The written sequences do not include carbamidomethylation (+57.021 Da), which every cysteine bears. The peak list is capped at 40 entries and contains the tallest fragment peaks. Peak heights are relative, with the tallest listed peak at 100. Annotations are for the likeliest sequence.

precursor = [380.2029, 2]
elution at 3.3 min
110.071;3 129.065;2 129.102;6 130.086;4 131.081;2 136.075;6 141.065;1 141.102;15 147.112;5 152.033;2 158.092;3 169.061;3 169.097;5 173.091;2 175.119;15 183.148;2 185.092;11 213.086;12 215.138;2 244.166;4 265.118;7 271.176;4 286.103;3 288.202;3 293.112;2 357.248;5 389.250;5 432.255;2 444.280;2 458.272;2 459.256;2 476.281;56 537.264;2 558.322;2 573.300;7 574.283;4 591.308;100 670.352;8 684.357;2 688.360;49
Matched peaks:
141.102  a2
158.092  y1-NH3
169.097  b2
175.119  y1
185.092  internal-PD-CO
213.086  internal-PD
215.138  internal-TL
271.176  y2-NH3
288.202  y2
389.250  y3
458.272  y4-H2O
459.256  y4-NH3
476.281  y4
573.300  y5-H2O
574.283  y5-NH3
591.308  y5
670.352  y6-H2O
688.360  y6
Peptide call: APDSTLR (0.99)
Chemical formula: C31H54N10O12
Monoisotopic mass: 758.3923 Da
Mass error: -1.3 ppm
Backbone bonds with an ion: 6 of 6
Measured neutral mass: 758.391 Da
Order taken from the database: none

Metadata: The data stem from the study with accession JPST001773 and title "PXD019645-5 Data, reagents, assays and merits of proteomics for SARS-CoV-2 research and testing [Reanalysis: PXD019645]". Proteins were cut into peptides with trypsin. Spectra from Orbitrap Fusion Lumos.